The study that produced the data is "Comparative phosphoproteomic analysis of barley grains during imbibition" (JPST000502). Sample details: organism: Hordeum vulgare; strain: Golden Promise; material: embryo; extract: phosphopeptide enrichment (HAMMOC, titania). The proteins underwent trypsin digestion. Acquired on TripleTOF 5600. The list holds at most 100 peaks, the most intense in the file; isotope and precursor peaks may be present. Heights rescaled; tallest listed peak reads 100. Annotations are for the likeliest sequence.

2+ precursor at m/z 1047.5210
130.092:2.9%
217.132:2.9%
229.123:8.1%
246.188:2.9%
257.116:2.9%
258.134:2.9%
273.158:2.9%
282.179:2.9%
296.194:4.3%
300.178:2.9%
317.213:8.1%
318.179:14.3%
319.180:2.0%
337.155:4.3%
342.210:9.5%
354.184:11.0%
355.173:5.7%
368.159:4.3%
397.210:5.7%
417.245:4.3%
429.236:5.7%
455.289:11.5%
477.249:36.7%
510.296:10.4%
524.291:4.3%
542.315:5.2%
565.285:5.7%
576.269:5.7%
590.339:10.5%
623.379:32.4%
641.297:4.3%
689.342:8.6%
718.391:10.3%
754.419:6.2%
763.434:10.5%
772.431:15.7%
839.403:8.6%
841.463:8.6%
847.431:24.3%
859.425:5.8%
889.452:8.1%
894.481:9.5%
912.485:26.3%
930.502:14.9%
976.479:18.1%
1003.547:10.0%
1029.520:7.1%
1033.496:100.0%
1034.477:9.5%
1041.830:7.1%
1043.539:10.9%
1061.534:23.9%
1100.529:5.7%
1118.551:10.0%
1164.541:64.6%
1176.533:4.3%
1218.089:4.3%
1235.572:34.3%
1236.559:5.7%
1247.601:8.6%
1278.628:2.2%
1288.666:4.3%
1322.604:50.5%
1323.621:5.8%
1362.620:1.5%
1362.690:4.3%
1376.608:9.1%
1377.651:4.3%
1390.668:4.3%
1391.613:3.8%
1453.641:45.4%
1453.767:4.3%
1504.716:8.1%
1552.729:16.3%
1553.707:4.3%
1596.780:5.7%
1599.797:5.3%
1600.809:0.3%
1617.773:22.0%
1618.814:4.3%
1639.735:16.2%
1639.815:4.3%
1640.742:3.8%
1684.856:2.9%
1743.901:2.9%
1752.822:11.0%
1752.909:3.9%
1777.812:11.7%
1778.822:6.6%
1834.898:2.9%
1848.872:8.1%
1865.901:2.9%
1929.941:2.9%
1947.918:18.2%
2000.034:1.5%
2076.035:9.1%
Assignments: y3 = 317.213 | y4 = 477.249 | y5 = 590.339 | y6 = 718.391 | y7 = 847.431 | y8 = 976.479 | y9 = 1033.496 | y10 = 1164.541 | y11 = 1235.572 | y12 = 1322.604 | y13 = 1453.641 | y14 = 1552.729 | y15 = 1639.735 | y16 = 1752.822 | y17 = 1865.901 | b2 = 229.123 | b4 = 455.289 | b5 = 542.315 | b7 = 772.431 | b9 = 930.502 | b10 = 1061.534 | b11 = 1118.551 | b12 = 1247.601 | b14 = 1504.716 | b15 = 1617.773 | b16 = 1777.812 | b17 = 1848.872 | b18 = 1947.918 | b6-H2O = 623.379 | b7-H2O = 754.419 | b8-H2O = 841.463 | b9-H2O = 912.485 | b10-H2O = 1043.539 | b11-H2O = 1100.529 | b15-H2O = 1599.797 | b18-H2O = 1929.941 | b15-H2O iso1 = 1600.809 | y15 iso1 = 1640.742 | b16 iso1 = 1778.822
Best match: DLILSVMSAMGEEQIC(cam)AVK
Chance of being right: 0.99
Modified residues: carbamidomethylation on C16
Intensity explained: 70%
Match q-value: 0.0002
Precursor neutral mass: 2093.027 Da